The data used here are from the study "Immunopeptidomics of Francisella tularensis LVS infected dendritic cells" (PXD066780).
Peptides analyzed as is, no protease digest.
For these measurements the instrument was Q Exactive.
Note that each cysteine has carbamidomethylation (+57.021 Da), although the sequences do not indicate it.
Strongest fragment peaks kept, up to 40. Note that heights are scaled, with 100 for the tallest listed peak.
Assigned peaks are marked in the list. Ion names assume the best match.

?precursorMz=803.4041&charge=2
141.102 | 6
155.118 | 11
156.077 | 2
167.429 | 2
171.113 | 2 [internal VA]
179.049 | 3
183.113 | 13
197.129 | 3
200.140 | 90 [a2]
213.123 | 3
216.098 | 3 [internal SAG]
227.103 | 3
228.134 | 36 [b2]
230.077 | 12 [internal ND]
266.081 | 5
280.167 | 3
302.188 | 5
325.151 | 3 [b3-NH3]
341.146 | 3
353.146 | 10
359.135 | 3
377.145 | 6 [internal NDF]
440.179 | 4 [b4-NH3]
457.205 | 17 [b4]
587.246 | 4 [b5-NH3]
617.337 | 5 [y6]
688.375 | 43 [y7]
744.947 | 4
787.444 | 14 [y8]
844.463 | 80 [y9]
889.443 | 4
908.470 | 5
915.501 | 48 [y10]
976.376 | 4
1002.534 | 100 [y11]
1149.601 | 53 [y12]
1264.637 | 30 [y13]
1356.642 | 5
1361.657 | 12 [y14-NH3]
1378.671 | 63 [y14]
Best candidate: NINDFSAGVANRGASI
ID confidence: 99%
Modifications: none
Elemental formula: C67H108N22O24
Theoretical neutral mass: 1604.7907 Da
Error: +1.8 ppm
Explained intensity: 86%
Bonds covered: 9 of 15
From protein: Glutamine synthetase (Glul, P15105)
Measured neutral mass: 1604.794 Da
Residues whose order the peaks leave open: N1-I2, N11-I16